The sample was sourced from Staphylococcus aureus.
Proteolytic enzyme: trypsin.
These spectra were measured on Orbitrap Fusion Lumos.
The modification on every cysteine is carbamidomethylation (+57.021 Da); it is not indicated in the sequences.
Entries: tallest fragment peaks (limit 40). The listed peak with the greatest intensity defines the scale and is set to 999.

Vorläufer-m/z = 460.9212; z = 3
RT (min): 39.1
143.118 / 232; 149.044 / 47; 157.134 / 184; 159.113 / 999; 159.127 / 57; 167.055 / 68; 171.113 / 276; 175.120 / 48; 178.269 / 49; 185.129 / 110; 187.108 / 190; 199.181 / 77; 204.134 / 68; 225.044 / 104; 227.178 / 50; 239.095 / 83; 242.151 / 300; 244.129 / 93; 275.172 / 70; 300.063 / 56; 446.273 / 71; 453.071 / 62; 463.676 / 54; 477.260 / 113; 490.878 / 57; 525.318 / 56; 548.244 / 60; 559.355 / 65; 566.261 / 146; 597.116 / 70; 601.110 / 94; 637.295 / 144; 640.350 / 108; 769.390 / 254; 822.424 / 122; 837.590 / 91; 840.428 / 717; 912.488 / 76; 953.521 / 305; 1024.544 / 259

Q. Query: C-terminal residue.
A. Residue: lysine (K).

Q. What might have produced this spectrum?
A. SVGLALAEDHLAGK
Est. probability: 99%

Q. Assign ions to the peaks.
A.
ion	m/z
GL-CO internal	143.118
LA-CO internal	157.134
a(2)	159.113
GL internal	171.113
LA internal	185.129
b(2)	187.108
y(2)	204.134
GLA internal	242.151
b(3)	244.129
y(3)	275.172
y(9)^2	477.260
y(5)	525.318
y(6)	640.350
y(7)	769.390
y(8)-H2O	822.424
y(8)	840.428
y(9)	953.521
y(10)	1024.544

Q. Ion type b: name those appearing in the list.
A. b2 and b3.

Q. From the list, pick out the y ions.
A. y2, y3, y5, y6, y7, y8, y9 and y10.